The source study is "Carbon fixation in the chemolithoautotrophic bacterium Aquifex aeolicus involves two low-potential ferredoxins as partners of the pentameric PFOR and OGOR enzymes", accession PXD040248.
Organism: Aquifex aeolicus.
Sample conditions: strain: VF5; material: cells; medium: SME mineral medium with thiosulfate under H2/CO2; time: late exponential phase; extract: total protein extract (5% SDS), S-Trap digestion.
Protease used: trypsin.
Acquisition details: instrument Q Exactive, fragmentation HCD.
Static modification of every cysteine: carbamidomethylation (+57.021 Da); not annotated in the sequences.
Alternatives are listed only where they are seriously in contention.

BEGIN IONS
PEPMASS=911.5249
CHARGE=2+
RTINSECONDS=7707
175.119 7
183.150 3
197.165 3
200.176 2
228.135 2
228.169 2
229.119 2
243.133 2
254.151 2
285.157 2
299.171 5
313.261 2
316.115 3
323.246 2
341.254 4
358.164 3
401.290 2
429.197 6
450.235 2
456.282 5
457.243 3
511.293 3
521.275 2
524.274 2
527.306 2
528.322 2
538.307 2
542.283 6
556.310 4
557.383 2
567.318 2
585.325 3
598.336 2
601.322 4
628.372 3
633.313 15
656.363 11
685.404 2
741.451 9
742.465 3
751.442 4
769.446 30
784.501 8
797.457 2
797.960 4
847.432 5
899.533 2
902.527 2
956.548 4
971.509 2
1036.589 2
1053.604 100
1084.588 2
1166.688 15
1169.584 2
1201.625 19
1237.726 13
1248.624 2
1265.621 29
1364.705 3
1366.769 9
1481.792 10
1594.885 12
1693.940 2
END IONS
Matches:
  KVLDEALPGDNIGVLLR 0.99
PTMs: none
Elemental formula: C81H140N22O25
Error: -0.4 ppm
Explained intensity: 67%
Cleavages seen: 13 of 16
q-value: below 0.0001
Residues the ladder does not order: N11-I12, G13-V14
Fragment annotation:
y10: 1053.60
b7: 769.45
y11: 1166.69
y12: 1237.73
y15: 1594.89
b6: 656.36
y14: 1481.79
y13: 1366.77
a7: 741.45
y7: 784.50
y1: 175.12
internal LDEA: 429.20
b4: 456.28
b3: 341.25
b7-18: 751.44
y9: 956.55
b5: 585.33
internal DEA: 316.12
y10-17: 1036.59
y3: 401.29
y5: 557.38
b3-18: 323.25
internal LD: 229.12
b5-18: 567.32
precursor-18(2+): 902.53
a3: 313.26
internal NI: 228.14
y16: 1693.94
a2: 200.18
y10(2+): 527.31
b2: 228.17
internal NIG: 285.16
y8: 899.53